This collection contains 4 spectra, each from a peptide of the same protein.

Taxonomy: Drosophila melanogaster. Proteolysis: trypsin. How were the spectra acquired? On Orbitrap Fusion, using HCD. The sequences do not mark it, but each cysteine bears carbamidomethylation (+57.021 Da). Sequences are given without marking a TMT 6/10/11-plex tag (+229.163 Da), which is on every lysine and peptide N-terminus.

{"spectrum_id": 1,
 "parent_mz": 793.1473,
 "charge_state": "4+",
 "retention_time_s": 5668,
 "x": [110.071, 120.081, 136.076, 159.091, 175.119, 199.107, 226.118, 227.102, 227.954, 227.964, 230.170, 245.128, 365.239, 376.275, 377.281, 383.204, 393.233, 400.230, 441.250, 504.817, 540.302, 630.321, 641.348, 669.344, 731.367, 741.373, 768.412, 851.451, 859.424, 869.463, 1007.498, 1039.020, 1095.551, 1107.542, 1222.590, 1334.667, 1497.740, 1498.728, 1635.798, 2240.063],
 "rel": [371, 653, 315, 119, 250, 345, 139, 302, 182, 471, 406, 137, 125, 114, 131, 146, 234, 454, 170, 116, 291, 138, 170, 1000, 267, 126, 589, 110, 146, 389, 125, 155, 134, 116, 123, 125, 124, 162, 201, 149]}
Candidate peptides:
* YFEVTPEPPFVHYINTFQTTEPQR | 99%
Marked peaks: 110.07 = imm H, 120.08 = imm F, 136.08 = imm Y, 175.12 = y1, 199.11 = int TP, 226.12 = int PQ, 227.10 = int PE, 230.17 = tag ion, 245.13 = int PF, 365.24 = a1, 383.20 = y3-NH3, 393.23 = b1, 400.23 = y3, 441.25 = int PPFV, 540.30 = b2, 630.32 = y5, 641.35 = a3, 669.34 = b3, 731.37 = y6, 741.37 = int PPFVHY, 768.41 = b4, 851.45 = b5-H2O, 859.42 = y7, 869.46 = b5, 1095.55 = b7, 1107.54 = y9, 1334.67 = y11, 1497.74 = y12

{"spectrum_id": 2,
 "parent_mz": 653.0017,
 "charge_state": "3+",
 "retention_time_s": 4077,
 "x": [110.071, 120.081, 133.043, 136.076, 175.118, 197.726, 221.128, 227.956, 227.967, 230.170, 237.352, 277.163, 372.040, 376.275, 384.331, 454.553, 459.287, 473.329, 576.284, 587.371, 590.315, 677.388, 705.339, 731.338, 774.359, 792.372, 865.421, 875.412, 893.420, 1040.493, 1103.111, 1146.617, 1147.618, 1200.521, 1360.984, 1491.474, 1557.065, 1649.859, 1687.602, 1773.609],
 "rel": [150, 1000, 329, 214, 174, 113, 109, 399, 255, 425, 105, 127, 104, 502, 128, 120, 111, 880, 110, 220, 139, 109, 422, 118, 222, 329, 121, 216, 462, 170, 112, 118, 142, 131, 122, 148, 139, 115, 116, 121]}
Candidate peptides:
* SSWDSTFCAVNPK | 99%
Marked peaks: 120.08 = imm F, 133.04 = imm C(cam), 230.17 = tag ion, 376.28 = y1, 473.33 = y2, 587.37 = y3, 590.32 = b3, 705.34 = b4, 774.36 = b5-H2O, 792.37 = b5, 865.42 = a6, 875.41 = b6-H2O, 893.42 = b6, 1040.49 = b7, 1147.62 = y8-H2O, 1200.52 = b8

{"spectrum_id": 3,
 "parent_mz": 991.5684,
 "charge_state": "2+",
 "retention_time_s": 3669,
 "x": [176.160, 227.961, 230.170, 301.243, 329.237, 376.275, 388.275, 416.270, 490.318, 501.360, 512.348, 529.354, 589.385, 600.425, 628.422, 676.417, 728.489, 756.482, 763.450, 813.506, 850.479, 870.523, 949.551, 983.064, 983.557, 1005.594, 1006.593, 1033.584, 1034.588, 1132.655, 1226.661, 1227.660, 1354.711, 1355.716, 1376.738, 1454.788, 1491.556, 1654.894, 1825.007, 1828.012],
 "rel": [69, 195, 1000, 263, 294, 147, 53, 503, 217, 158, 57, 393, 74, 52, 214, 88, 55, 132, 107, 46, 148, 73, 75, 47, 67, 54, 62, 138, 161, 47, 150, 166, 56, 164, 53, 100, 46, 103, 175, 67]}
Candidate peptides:
* VSIVQGGYVSSSVNK | 99%
Marked peaks: 230.17 = tag ion, 301.24 = a1, 329.24 = b1, 376.28 = y1, 388.28 = a2, 416.27 = b2, 490.32 = y2, 501.36 = a3, 529.35 = b3, 589.39 = y3, 600.43 = a4, 628.42 = b4, 676.42 = y4, 728.49 = a5, 756.48 = b5, 763.45 = y5, 813.51 = b6, 850.48 = y6, 870.52 = b7, 949.55 = y7, 1005.59 = a8, 1006.59 = a8 M+1, 1033.58 = b8, 1034.59 = b8 M+1, 1132.66 = b9, 1226.66 = y10, 1227.66 = y10 M+1, 1354.71 = y11

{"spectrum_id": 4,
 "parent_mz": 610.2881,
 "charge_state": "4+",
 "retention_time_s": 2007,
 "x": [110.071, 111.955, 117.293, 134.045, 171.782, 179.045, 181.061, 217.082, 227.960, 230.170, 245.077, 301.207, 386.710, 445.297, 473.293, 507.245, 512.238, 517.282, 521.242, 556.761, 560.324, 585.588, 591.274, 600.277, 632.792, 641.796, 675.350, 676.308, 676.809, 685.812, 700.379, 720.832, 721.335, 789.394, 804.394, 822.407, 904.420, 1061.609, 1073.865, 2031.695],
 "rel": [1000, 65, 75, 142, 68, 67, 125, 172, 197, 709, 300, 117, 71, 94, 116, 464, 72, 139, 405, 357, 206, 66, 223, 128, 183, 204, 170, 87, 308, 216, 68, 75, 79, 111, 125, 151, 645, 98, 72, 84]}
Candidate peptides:
* ASESANDHASTSAGTSKDED | 99%
Marked peaks: 110.07 = imm H, 134.05 = y1, 217.08 = int SE, 230.17 = tag ion, 245.08 = y2-H2O, 301.21 = b1, 445.30 = int SK, 473.29 = int KD, 517.28 = b3, 521.24 = b8²⁺, 556.76 = b9²⁺, 560.32 = int SKD, 591.27 = b10-H2O²⁺, 600.28 = b10²⁺, 641.80 = b11-H2O²⁺, 675.35 = b5, 720.83 = b13-H2O²⁺, 721.34 = b13-H2O²⁺ M+1, 789.39 = b6, 804.39 = y5-H2O, 822.41 = y5, 904.42 = b7

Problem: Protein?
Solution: Coronin (coro, A0A0B4KEJ7).

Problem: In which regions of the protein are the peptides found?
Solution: SSWDSTFCAVNPK (33-45), YFEVTPEPPFVHYINTFQTTEPQR (291-314), VSIVQGGYVSSSVNK (394-408), ASESANDHASTSAGTSKDED (516-535).

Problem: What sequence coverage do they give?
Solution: That is 72 of 535 residues, so 13%.